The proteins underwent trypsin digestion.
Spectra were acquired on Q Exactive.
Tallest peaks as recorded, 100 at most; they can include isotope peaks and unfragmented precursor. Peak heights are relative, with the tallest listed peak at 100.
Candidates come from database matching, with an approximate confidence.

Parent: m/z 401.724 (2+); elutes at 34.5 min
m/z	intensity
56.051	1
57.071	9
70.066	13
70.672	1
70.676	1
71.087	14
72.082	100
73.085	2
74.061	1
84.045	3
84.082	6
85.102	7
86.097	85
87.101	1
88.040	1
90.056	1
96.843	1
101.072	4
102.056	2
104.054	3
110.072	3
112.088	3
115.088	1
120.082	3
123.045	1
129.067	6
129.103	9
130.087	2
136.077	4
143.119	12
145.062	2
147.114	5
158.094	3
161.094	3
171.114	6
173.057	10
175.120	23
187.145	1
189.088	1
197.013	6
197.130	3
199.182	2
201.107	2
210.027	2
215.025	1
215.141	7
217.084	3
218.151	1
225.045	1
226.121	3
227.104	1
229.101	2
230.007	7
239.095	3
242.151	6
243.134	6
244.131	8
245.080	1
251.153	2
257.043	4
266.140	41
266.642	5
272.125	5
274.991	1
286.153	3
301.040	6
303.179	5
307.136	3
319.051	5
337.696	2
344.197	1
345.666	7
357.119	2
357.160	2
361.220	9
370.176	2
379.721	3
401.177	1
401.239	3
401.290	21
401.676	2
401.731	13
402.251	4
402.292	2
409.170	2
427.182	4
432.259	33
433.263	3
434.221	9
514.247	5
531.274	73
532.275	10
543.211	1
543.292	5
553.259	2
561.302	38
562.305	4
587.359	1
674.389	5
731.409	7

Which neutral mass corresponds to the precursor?
801.433 Da. Working: subtract the proton mass 1.00728 from the m/z, then multiply by 2.

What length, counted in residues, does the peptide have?
The peptide has 8 residues.

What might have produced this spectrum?
- AGLEASVR (confidence 99%)

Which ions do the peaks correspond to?
  72.082 imm(V)
  86.097 imm(L/I)
  561.302 y_5
  432.259 y_4
  175.120 y_1
  143.119 GL-CO internal
  361.220 y_3
  215.141 LE-CO internal
  731.409 y_7
  129.067 b_2
  242.151 b_3
  243.134 LE internal
  171.114 GL internal
  543.292 y_5-H2O
  674.389 y_6
  101.072 a_2
  562.305 y_5 13C
  433.263 y_4 13C
  158.094 y_1-NH3
  112.088 imm(R-NH3)
  84.045 imm(E-H2O)
  102.056 imm(E)
  337.696 y_6++
  73.085 imm(V) 13C
  87.101 imm(L/I) 13C
  344.197 y_3-NH3

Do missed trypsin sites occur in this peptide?
Count: 0.

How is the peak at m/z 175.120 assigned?
The peak at m/z 175.120 comes from y_1, that is, the last residue (R), charge 1+.